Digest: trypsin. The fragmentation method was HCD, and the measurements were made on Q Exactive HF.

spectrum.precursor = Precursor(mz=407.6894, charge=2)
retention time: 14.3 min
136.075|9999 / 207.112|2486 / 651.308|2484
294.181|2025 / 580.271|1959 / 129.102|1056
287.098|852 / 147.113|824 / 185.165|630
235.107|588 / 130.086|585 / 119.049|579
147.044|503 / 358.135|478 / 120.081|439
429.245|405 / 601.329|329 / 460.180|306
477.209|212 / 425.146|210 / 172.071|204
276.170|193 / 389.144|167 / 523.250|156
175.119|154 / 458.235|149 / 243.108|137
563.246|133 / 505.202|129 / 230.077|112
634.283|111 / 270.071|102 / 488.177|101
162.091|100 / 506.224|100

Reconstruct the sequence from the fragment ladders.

Neutral mass 813.364 Da (precursor m/z 407.6894, 2+).

y series, reading in from the C-terminus, initial value water plus a proton (19.018):
y1 147.113: +128.095 = K
y2 294.181: +147.068 = F
y4 523.250: +229.069 = a gap that may be D + N (this step gives no order)
y5 580.271: +57.021 = G
y6 651.308: +71.037 = A
What remains between the final y ion and the whole peptide (MH+)? 163.06 = Y

Partial sequence: YAG{229.069}FK.

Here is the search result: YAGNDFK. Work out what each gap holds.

The gap of 229.069 is ND, calculated 229.070.
The whole peptide comes to 813.366 Da, against 813.364 measured.

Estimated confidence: high
Peak identities:
120.081: immonium F
129.102: y1-H2O
130.086: y1-NH3
136.075: immonium Y
147.113: y1
172.071: internal GN
207.112: a2
230.077: internal ND
235.107: b2
243.108: internal AGN
276.170: y2-H2O
287.098: internal GND
294.181: y2
358.135: internal AGND
389.144: b4-NH3
506.224: y4-NH3
523.250: y4
563.246: y5-NH3
580.271: y5
634.283: y6-NH3
651.308: y6